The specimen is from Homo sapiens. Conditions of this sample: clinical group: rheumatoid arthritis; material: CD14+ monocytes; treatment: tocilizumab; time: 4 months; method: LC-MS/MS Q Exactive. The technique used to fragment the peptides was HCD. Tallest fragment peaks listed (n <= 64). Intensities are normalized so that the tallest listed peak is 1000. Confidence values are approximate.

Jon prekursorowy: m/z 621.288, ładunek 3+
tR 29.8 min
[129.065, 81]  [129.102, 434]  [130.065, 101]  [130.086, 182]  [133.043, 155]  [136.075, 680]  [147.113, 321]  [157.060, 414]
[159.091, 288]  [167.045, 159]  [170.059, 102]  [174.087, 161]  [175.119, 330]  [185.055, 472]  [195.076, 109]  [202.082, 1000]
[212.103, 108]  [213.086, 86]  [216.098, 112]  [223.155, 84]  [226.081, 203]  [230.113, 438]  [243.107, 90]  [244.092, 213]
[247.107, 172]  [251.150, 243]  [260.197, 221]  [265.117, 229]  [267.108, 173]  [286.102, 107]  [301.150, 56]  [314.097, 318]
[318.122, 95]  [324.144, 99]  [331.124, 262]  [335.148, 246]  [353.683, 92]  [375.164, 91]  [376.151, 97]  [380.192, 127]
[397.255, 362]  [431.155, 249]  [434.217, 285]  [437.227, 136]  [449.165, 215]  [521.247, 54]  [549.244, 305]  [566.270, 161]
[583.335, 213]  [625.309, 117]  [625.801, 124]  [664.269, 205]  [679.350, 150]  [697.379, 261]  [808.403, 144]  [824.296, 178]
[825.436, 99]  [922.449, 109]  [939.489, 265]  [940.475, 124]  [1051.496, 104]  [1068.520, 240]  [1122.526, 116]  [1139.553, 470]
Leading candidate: SNEYTQAENQNWHLK
Confidence in the match: 99%
Modifications: none
Intensity explained: 65%
Backbone bonds with an ion: 10 of 14
Observed mass: 1860.842 Da
Order not fixed by the main ion series: S1-N2, Y4-Q6, E8-N9
Fragment annotation: 129.102 (y1-H2O), 130.086 (y1-NH3), 136.075 (imm Y), 147.113 (y1), 159.091 (imm W), 174.087 (a2), 185.055 (b2-NH3), 202.082 (b2), 212.103 (int(TQ-H2O)), 216.098 (int(NE-CO)), 223.155 (int(HL-CO)), 226.081 (int(NE-H2O)), 230.113 (int(TQ)), 243.107 (int(NQ)), 244.092 (int(NE)), 247.107 (int(YT-H2O)), 251.150 (int(HL)), 260.197 (y2), 265.117 (int(YT)), 301.150 (int(TQA)), 314.097 (b3-NH3), 324.144 (int(WH)), 331.124 (b3), 397.255 (y3), 437.227 (int(WHL)), 583.335 (y4), 625.309 (y10-H2O 2+), 625.801 (y10-NH3 2+), 697.379 (y5), 808.403 (y6-NH3), 825.436 (y6), 922.449 (y7-NH3), 1051.496 (y8-NH3), 1068.520 (y8), 1122.526 (y9-NH3), 1139.553 (y9)